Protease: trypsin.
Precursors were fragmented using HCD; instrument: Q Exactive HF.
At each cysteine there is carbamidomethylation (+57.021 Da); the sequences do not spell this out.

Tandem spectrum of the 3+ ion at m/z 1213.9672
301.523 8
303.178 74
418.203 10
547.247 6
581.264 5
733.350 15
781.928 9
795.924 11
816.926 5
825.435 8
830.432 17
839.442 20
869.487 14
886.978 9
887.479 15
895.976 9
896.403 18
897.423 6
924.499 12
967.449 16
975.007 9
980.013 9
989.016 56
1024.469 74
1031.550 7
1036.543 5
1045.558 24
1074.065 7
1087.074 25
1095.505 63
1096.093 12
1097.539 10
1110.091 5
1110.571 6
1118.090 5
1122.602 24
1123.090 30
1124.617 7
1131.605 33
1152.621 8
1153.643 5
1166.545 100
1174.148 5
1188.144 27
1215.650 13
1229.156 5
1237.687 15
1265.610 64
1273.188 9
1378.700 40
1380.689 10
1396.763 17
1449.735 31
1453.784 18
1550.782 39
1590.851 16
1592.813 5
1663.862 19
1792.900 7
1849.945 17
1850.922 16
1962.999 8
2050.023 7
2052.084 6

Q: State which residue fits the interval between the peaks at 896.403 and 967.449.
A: The spacing comes out at 71.046. That corresponds to alanine (A), residue mass 71.037.

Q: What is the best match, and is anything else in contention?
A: ILTDNGVRPSVLMGHSLGEITALVAAGAYSVEDGAR (high, 99%)

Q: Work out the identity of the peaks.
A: 1166.545 is y12 | 303.178 is y3 | 1024.469 is y10 | 1265.610 is y13 | 1095.505 is y11 | 989.016 is b19^2 | 1378.700 is y14 | 1550.782 is y16 | 1131.605 is b22^2 | 1449.735 is y15 | 1123.090 is b22-NH3^2 | 1188.144 is b23^2 | 1087.074 is b21-H2O^2 | 1045.558 is b20^2 | 1122.602 is b22-H2O^2 | 839.442 is b16^2 | 1663.862 is y17 | 1453.784 is b14 | 896.403 is y8 | 1849.945 is y19 | 1396.763 is b13 | 830.432 is b16-H2O^2 | 967.449 is y9 | 1590.851 is b15 | 733.350 is y7 | 887.479 is b17-NH3^2 | 1237.687 is b24^2 | 869.487 is b8 | 1096.093 is b21^2 | 924.499 is b18^2 | 795.924 is b15^2 | 418.203 is y4 | 886.978 is b17-H2O^2 | 895.976 is b17^2 | 1273.188 is b25^2 | 980.013 is b19-H2O^2 | 1152.621 is b11 | 1962.999 is y20 | 1792.900 is y18 | 2050.023 is y21 | 547.247 is y5 | 1229.156 is b24-NH3^2 | 1036.543 is b10-NH3

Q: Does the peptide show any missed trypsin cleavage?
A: No missed cleavages.

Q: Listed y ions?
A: y3, y4, y5, y7, y8, y9, y10, y11, y12, y13, y14, y15, y16, y17, y18, y19, y20 and y21.

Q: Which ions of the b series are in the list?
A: b8, b11, b13, b14, b15, b16, b17, b18, b19, b20, b21, b22, b23, b24 and b25.